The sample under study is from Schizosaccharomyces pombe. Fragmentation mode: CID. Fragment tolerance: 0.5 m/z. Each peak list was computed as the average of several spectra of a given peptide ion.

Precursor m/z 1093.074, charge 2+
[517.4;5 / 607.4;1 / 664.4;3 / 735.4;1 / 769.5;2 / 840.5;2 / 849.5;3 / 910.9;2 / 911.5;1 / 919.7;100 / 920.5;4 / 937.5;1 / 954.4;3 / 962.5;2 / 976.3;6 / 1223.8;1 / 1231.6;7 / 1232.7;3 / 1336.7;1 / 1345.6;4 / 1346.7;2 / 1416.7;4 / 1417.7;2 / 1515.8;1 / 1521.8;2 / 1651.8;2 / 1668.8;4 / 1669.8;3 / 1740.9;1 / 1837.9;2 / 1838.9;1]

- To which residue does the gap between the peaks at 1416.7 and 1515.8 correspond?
  Subtraction gives 99.1, which matches the residue mass of valine (V) (99.1).

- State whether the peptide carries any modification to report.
  No modification to report.

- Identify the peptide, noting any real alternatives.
  SFIPPQVANPTALNAFPSSAR
Estimated confidence: 0.99

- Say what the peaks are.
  [(664.4, "y6"), (735.4, "y7"), (769.5, "b7"), (840.5, "b8"), (849.5, "y8"), (919.7, "y18++"), (937.5, "b9-NH3"), (954.4, "b9"), (962.5, "y9"), (976.3, "y19++"), (1231.6, "y12"), (1232.7, "y12 M+1"), (1336.7, "b13"), (1345.6, "y13"), (1346.7, "y13 M+1"), (1416.7, "y14"), (1417.7, "y14 M+1"), (1515.8, "y15"), (1521.8, "b15"), (1651.8, "b16-NH3"), (1668.8, "b16"), (1669.8, "b16 M+1"), (1740.9, "y17")]

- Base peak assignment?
  That peak, m/z 919.7, is y18++: the last 18 residues (PPQVANPTALNAFPSSAR), charge 2+.

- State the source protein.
  ATP synthase subunit f, mitochondrial (atp17, O94377), residues 8 to 28.

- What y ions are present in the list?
  y6, y7, y8, y9, y12, y13, y14, y15, y17, y18 and y19.